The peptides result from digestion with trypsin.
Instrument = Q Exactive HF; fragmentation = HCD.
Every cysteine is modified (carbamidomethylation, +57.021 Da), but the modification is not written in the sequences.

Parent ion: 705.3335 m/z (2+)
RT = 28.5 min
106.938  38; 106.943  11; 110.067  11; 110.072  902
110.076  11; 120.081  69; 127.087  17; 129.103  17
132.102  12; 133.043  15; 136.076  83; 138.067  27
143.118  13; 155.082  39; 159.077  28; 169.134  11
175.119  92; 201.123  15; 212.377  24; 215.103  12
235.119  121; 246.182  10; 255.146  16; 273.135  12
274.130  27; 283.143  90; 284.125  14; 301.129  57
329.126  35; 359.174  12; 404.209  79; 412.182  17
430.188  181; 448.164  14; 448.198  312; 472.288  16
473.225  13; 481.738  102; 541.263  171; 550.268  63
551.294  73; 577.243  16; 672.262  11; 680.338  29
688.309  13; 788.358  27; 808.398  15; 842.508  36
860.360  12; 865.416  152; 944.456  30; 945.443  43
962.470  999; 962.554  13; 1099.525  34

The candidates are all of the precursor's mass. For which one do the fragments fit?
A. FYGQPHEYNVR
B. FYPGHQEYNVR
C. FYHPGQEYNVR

Best fit: C

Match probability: 99%
Fragment annotation: imm. H at 110.072; imm. F at 120.081; internal PG-CO at 127.087; imm. Y at 136.076; internal PG at 155.082; y_1 at 175.119; internal HP at 235.119; internal YH-CO at 273.135; a_2 at 283.143; internal YH at 301.129; internal PGQE at 412.182; b_7++ at 430.188; b_3 at 448.198; y_8-NH3++ at 473.225; y_8++ at 481.738; y_9-H2O++ at 541.263; y_9++ at 550.268; y_4 at 551.294; y_5 at 680.338; y_6 at 808.398; y_7 at 865.416; y_8-H2O at 944.456; y_8-NH3 at 945.443; y_8 at 962.470; y_9 at 1099.525